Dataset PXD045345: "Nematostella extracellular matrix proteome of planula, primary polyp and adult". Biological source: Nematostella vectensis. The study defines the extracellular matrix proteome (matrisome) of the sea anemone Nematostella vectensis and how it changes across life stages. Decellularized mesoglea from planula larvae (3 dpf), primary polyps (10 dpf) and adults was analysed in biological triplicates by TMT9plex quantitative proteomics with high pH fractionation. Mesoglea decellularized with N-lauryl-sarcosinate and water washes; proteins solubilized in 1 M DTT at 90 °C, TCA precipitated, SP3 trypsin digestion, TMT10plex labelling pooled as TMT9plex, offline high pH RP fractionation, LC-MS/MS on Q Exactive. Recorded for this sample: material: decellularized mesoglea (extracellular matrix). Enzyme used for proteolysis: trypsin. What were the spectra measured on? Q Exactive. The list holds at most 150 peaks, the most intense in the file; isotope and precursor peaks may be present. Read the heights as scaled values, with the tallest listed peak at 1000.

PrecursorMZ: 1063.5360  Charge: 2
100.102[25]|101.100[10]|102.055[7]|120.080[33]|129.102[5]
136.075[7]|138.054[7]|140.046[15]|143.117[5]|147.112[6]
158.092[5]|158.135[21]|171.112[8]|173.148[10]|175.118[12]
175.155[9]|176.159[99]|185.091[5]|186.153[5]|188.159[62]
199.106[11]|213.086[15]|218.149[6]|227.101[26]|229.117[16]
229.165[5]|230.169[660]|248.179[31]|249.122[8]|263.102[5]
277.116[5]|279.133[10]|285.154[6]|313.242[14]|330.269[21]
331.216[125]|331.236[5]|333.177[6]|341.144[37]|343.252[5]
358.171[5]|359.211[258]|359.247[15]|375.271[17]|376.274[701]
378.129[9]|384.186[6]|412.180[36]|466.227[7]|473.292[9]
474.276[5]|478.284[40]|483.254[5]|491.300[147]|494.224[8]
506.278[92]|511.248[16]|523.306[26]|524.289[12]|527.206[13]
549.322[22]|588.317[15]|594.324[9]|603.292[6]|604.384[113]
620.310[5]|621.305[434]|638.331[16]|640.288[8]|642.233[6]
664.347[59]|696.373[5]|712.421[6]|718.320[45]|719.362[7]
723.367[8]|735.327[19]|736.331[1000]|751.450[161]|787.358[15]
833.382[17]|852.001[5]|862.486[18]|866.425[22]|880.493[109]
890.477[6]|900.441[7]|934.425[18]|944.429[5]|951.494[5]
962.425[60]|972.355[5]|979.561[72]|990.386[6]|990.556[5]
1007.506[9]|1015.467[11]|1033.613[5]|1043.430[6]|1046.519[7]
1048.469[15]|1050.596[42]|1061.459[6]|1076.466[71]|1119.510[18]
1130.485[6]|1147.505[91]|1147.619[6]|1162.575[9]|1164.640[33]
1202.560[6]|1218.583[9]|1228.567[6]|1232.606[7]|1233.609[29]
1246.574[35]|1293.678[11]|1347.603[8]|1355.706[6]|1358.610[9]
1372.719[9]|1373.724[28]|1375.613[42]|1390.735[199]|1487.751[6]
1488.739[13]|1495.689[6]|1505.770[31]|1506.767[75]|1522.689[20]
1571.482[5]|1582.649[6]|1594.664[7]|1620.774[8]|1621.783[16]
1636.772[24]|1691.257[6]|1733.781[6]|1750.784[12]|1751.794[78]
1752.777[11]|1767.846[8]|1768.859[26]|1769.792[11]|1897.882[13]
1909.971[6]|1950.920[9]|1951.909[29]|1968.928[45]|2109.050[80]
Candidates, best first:
#1 (tmt)-EFDDPENAVEFLDK(tmt), probability 99%
Formula: C90[13C]8H146N18[15N]2O32
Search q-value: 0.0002
Protein: 26S proteasome non-ATPase regulatory subunit 13 (NEMVEDRAFT_v1g79078, A7RF73)
Taxon: Nematostella vectensis
Neutral mass: 2125.057 Da
Explained peaks:
102.055 → Imm-E
120.080 → Imm-F
143.117 → internal AV-CO
171.112 → internal AV
185.091 → internal DP-CO
199.106 → internal PE-CO
213.086 → internal DP
227.101 → internal PE
229.117 → internal VE
230.169 → tag ion
249.122 → internal EF-CO
263.102 → internal FD
277.116 → internal EF
285.154 → internal NAV
331.216 → a1+
341.144 → internal PEN
359.211 → b1+
359.247 → y1-NH3+
376.274 → y1+
378.129 → internal FDD
412.180 → internal PENA
473.292 → y2-H2O+
474.276 → y2-NH3+
478.284 → a2+
491.300 → y2+
506.278 → b2+
511.248 → internal PENAV
603.292 → b3-H2O+
604.384 → y3+
621.305 → b3+
640.288 → internal PENAVE
718.320 → b4-H2O+
736.331 → b4+
751.450 → y4+
833.382 → b5+
862.486 → y5-H2O+
880.493 → y5+
934.425 → a6+
962.425 → b6+
979.561 → y6+
1048.469 → a7+
1050.596 → y7+
1076.466 → b7+
1119.510 → a8+
1130.485 → b8-NH3+
1147.505 → b8+
1147.619 → y8-NH3+
1164.640 → y8+
1218.583 → a9+
1228.567 → b9-H2O+
1246.574 → b9+
1293.678 → y9+
1372.719 → y10-H2O+
1375.613 → b10+
1390.735 → y10+
1487.751 → y11-H2O+
1488.739 → y11-NH3+
1505.770 → y11+
1522.689 → b11+
1620.774 → y12+
1750.784 → b13+
1767.846 → y13+